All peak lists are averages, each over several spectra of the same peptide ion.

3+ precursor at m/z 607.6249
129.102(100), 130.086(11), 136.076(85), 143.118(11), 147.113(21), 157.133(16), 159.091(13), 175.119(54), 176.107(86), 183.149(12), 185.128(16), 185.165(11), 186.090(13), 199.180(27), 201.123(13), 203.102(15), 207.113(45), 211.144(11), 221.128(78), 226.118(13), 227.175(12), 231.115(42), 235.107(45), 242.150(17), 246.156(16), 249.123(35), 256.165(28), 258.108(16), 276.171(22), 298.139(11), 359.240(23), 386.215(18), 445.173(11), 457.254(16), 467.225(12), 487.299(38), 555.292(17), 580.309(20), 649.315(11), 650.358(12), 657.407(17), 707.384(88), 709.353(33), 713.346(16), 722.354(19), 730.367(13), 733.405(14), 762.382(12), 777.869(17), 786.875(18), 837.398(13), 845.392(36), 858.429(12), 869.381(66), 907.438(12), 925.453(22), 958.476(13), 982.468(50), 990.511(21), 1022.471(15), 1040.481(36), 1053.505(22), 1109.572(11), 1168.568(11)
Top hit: FTEGAFKDW[Dioxidation]GYQLAR, 99%
Modified residues: dioxidation on W9
Formula: C84H117N21O25
Calculated mass: 1819.8529 Da
Bond coverage: 12 of 14
Source protein: Isocitrate dehydrogenase [NADP] (icd, P08200)
Position in protein: 236-250
Annotation:
175.119 y1 +R
246.156 y2 +A
359.240 y3 +L
487.299 y4 +Q
650.358 y5 +Y
707.384 y6 +G
925.453 y7 +W[Dioxidation]
1040.481 y8 +D
1168.568 y9 +K
722.354 y12++ +GAF
786.875 y13++ +E
837.398 y14++ +T
249.123 b2 +FT
1022.471 y8-H2O
649.315 y10-H2O++
713.346 y12-H2O++
777.869 y13-H2O++
231.115 b2-H2O
221.128 a2
258.108 internal EGA
136.076 Imm-Y
159.091 Imm-W

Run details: The sample was sourced from Escherichia coli. Method used for fragmentation: HCD.